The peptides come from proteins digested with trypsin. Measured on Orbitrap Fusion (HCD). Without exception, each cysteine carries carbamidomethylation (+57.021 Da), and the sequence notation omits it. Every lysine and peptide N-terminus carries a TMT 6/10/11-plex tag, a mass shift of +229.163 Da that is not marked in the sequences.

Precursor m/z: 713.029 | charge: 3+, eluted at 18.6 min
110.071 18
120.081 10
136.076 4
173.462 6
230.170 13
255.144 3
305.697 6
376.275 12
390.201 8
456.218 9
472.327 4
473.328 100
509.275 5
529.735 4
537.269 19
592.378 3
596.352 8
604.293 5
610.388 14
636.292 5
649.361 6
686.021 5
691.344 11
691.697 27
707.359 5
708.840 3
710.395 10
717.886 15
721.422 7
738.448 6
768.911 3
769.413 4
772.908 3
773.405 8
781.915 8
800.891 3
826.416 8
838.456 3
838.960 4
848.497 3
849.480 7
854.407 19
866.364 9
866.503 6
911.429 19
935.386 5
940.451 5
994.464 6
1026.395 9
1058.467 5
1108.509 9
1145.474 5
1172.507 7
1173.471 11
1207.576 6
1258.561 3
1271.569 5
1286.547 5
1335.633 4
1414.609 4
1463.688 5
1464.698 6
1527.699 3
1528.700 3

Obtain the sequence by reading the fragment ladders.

The 3+ precursor ion, m/z 713.029, has neutral mass 2136.065 Da.

y series | from C-terminus | start H2O + H+ (19.018):
y1 376.275: +357.257 = K(+229.16)
y2 473.328: +97.053 = P
y3 610.388: +137.060 = H
y4 738.448: +128.060 = Q
y5 866.503: +128.055 = Q
What remains between the final y ion and the whole peptide (MH+)? 1270.57 = unidentified residues

b ladder, read from the N-terminal end, beginning with a proton (1.007):
b1 390.201: +389.194 = C(+57.02) with the terminal +229.16
b2 537.269: +147.068 = F
b4 691.344: +154.075 = a gap that fits G + P (order open)
b5 854.407: +163.063 = Y
b6 911.429: +57.022 = G
b7 1058.467: +147.038 = M(+15.99)
b8 1172.507: +114.040 = N
b9 1271.569: +99.062 = V
b11 1527.699: +256.130 = maybe Q + Q
From the last b ion up to MH+ less water: 591.36 = unidentified residues

Partial sequence: CF<gap 154.075>YGM[+15.9949]NVQQHPK.

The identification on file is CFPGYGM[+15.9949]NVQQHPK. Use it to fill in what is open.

- PG: calculated 154.074, observed 154.075
The peptide's calculated mass is 2136.065 Da.

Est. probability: 99%
Peak annotations: 473.33 = y2; 691.70 = precursor-CH4SO 3+; 537.27 = b2; 911.43 = b6; 854.41 = b5; 110.07 = imm(H); 610.39 = y3; 230.17 = whole tag; 376.28 = y1; 691.34 = b4; 120.08 = imm(F); 1108.51 = b8-CH4SO; 390.20 = b1; 826.42 = a5; 849.48 = y5-NH3; 1172.51 = b8; 721.42 = y4-NH3; 866.50 = y5; 738.45 = y4; 1207.58 = b9-CH4SO; 305.70 = y3 2+; 994.46 = b7-CH4SO; 1464.70 = b11-CH4SO M+1; 1058.47 = b7; 707.36 = precursor-NH3 3+; 1271.57 = b9; 509.28 = a2; 1463.69 = b11-CH4SO; 1335.63 = b10-CH4SO; 136.08 = imm(Y); 1528.70 = b11 M+1; 592.38 = y3-H2O; 1527.70 = b11